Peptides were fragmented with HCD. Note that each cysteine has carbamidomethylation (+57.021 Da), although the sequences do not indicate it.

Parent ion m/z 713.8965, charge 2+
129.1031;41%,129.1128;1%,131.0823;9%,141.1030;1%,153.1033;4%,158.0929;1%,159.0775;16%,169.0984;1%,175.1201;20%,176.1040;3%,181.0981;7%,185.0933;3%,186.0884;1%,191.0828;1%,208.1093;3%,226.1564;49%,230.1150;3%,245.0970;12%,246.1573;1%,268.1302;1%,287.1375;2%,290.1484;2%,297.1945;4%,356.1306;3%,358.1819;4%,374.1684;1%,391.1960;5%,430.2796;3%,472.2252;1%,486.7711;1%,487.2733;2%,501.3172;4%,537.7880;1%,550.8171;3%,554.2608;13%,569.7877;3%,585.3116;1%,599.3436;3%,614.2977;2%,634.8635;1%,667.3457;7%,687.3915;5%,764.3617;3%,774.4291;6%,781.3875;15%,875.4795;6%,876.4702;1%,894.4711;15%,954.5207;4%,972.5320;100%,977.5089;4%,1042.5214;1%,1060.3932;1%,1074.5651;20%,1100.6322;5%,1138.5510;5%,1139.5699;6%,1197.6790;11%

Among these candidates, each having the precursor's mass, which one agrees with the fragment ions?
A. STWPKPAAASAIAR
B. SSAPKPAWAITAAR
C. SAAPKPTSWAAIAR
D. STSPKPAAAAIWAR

Answer: C (SAAPKPTSWAAIAR). The matched b and y ions number 4 for A, 2 for B, 16 for C and 3 for D.

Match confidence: 0.99
Ions assigned: 175.1201: y1, 246.1573: y2, 430.2796: y4, 501.3172: y5, 687.3915: y6, 774.4291: y7, 875.4795: y8, 972.5320: y9, 486.7711: y9++, 1100.6322: y10, 550.8171: y10++, 1197.6790: y11, 599.3436: y11++, 634.8635: y12++, 159.0775: b2, 230.1150: b3, 158.0929: y1-NH3, 954.5207: y9-H2O, 131.0823: a2, 141.1030: int(AP-CO), 169.0984: int(AP), 226.1564: int(PK), 297.1945: int(APK), 472.2252: int(PTSW), 614.2977: int(PTSWAA), 129.1128: imm R